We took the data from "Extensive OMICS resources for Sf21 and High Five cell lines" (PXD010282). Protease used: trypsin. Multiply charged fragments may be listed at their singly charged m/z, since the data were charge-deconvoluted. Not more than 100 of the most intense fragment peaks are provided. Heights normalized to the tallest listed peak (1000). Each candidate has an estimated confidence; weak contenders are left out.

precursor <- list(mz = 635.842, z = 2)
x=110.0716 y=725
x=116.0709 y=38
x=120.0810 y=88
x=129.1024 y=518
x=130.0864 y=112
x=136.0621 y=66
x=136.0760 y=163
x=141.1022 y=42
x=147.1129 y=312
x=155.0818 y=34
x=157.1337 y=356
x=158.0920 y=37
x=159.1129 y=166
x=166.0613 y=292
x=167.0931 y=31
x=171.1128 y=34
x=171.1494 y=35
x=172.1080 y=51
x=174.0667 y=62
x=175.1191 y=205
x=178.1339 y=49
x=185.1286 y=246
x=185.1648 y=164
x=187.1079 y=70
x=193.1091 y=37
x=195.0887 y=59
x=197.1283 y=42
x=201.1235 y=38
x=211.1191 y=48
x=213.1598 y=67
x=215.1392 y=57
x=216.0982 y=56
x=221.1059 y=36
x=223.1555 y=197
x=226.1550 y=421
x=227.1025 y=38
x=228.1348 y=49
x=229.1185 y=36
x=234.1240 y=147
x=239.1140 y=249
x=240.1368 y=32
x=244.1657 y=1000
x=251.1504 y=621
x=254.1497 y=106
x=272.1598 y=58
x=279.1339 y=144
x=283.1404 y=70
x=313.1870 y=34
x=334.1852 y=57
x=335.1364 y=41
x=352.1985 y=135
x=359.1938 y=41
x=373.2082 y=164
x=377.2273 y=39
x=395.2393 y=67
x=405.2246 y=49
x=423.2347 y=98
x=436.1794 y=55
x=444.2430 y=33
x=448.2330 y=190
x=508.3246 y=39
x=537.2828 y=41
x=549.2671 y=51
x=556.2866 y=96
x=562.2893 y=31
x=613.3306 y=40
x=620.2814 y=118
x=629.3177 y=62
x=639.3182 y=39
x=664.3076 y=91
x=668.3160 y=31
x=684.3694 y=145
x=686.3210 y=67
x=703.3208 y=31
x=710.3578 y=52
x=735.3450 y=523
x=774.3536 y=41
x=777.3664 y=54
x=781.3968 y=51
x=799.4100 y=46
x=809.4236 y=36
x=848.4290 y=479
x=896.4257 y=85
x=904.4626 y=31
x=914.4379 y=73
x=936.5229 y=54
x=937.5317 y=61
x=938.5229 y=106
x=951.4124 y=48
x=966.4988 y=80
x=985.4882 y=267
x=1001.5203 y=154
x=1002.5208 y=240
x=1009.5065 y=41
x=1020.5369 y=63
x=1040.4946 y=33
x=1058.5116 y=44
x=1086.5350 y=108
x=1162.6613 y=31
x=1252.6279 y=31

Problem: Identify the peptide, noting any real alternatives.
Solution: IHTNYGIIDPK (99%)

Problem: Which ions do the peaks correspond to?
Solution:
147.1129: y_1 +K
244.1657: y_2 +P
359.1938: y_3 +D
1020.5369: y_9
251.1504: b_2 +IH
352.1985: b_3 +T
686.3210: b_6 +NYG
799.4100: b_7 +I
129.1024: y_1-H2O
130.0864: y_1-NH3
226.1550: y_2-H2O
1002.5208: y_9-H2O
334.1852: b_3-H2O
448.2330: b_4-H2O
668.3160: b_6-H2O
781.3968: b_7-H2O
1009.5065: b_9-H2O
223.1555: a_2
335.1364: internal NYG
436.1794: internal TNYG
110.0716: imm(H)
136.0760: imm(Y)

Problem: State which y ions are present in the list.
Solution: y1, y2, y3 and y9.

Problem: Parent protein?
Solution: Protein 4.1 homolog isoform X1 (LOC118277426, A0A9R0DGM8, Spodoptera frugiperda), residues 1735 to 1745; the same sequence is also encoded elsewhere (other genes: 1).

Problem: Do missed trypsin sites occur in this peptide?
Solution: None present.

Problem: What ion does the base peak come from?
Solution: The ion y_2 gives the peak at m/z 244.1657; it corresponds to the last 2 residues (PK), charge 1+.